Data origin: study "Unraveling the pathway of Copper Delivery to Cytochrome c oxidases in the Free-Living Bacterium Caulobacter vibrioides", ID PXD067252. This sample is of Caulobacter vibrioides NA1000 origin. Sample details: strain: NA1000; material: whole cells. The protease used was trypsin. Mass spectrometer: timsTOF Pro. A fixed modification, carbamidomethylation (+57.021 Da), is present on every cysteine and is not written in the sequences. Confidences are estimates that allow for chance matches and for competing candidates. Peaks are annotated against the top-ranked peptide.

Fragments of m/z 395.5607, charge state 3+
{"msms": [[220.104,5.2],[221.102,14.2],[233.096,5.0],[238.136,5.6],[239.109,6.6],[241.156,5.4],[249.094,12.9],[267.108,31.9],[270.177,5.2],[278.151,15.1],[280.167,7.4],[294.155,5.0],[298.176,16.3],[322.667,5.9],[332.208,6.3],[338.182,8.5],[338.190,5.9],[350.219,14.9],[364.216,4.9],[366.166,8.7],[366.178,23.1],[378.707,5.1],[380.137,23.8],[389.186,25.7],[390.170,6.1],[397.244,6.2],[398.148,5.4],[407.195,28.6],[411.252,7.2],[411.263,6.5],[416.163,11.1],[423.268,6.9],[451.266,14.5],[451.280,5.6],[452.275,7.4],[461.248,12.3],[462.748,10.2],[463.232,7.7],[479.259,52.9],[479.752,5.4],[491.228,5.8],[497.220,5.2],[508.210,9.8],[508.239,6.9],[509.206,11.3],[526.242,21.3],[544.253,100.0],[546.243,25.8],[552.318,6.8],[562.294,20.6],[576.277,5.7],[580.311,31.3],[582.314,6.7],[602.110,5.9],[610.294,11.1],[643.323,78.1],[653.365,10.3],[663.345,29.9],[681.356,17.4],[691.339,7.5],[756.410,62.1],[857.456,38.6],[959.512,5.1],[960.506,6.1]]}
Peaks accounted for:
mz,ion
278.151,y2+ +MK
407.195,y3+ +E
544.253,y4+ +H
643.323,y5+ +V
756.410,y6+ +L
378.707,y6++
857.456,y7+ +T
479.752,y8++ +T
389.186,y3-H2O+
390.170,y3-NH3+
526.242,y4-H2O+
411.263,b4-H2O+
350.219,internal LVH
366.178,internal VHE
380.137,internal HEM-H2O
398.148,internal HEM
451.266,internal TLVH
479.259,internal LVHE
497.220,internal VHEM
ID: ILTTLVHEMK
P(correct): 99%
Competing matches: none found
Explained intensity: 54%
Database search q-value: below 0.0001
Protein: Acetyl-CoA acetyltransferase (CCNA_00544, A0A0H3C5Q0)
Residues: 356-365
Species: Caulobacter vibrioides
Measured neutral mass: 1183.660 Da
Stretches of unproven order: M9-K10